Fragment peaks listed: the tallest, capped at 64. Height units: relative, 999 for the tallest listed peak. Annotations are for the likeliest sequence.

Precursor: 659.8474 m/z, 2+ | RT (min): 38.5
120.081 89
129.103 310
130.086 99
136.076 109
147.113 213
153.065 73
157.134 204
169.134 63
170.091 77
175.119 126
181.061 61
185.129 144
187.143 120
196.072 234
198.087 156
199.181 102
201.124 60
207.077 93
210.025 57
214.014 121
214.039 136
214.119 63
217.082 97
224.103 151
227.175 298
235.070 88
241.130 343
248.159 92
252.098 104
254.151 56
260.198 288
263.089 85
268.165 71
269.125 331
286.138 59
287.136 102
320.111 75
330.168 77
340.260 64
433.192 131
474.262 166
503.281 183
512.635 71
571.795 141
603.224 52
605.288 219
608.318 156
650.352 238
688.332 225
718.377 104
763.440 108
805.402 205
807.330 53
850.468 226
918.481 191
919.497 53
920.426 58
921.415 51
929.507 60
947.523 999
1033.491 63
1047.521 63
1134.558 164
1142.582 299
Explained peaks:
y1 147.113
y2 248.159
y7 605.288
y8 718.377
y9 805.402
y10 918.481
y11 1047.521
y12 1134.558
b2 185.129
y1-H2O 129.103
y1-NH3 130.086
b3-H2O 254.151
a2 157.134
Best candidate: ALSELSLGAGGDTK (confidence 99%)
Modified residues: none
Elemental formula: C55H95N15O22
Theoretical neutral mass: 1317.6776 Da
Precursor mass error: +2.0 ppm
Explained intensity: 22%
Cleavages seen: 8 of 13
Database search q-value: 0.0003
Neutral mass: 1317.680 Da
Residues whose order the peaks leave open: A1-L2, G8-D12

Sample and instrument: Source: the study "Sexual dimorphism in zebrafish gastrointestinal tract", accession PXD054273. The sample was sourced from Danio rerio. Conditions of this sample: material: gastrointestinal tract. Digestion: trypsin. Measured on Q Exactive HF (HCD).